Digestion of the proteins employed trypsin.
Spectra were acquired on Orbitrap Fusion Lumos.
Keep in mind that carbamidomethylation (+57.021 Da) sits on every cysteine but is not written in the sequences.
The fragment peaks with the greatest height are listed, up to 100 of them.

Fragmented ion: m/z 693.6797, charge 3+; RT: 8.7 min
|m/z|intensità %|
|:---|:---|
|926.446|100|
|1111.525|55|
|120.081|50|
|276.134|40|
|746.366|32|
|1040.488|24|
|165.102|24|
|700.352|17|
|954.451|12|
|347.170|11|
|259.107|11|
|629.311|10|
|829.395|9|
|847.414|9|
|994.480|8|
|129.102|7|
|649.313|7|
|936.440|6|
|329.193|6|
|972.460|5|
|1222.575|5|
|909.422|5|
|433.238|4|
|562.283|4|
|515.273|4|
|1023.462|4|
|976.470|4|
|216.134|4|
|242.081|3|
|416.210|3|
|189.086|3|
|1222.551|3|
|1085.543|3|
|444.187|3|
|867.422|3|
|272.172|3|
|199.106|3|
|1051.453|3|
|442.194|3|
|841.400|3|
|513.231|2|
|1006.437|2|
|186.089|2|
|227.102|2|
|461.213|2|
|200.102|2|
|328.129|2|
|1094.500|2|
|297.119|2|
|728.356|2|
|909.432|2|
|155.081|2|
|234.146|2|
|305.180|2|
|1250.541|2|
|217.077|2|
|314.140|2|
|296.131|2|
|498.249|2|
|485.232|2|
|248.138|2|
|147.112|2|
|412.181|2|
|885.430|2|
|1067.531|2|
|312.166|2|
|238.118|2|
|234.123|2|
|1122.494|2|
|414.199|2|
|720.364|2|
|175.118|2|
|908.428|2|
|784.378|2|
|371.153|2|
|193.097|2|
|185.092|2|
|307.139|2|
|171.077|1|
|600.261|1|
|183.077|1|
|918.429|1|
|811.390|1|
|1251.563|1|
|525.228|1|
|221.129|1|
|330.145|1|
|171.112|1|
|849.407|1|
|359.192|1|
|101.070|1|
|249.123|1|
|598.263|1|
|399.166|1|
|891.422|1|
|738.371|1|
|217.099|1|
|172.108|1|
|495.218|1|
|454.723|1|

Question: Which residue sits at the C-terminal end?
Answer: Lysine (K).

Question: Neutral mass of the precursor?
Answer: With 1.00728 as the proton mass, (m/z − 1.00728) × 3 = 2078.017 Da.

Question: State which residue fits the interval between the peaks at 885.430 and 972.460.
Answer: The gap amounts to 87.030; the matching residue is serine (S) at residue mass 87.032.

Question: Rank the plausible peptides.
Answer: DTSKPTPGTSLFTPSEGAASK (prob. 99%)

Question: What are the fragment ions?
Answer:
120.08  imm F
129.10  y_1-H2O
147.11  y_1
189.09  a_2
200.10  int. GAA
216.13  y_2-H2O
234.15  y_2
305.18  y_3
359.19  y_4-NH3
371.15  int. PSEG
414.20  b_4-H2O
416.21  y_5-NH3
433.24  y_5
442.19  int. PSEGA
513.23  int. PSEGAA
562.28  y_6
649.31  y_7
728.36  y_8-H2O
746.37  y_8
784.38  b_8
829.40  y_9-H2O
847.41  y_9
867.42  b_9-H2O
885.43  b_9
954.45  b_10-H2O
972.46  b_10
976.47  y_10-H2O
994.48  y_10
1067.53  b_11-H2O
1085.54  b_11

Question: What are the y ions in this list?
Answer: y1, y2, y3, y5, y6, y7, y8, y9 and y10.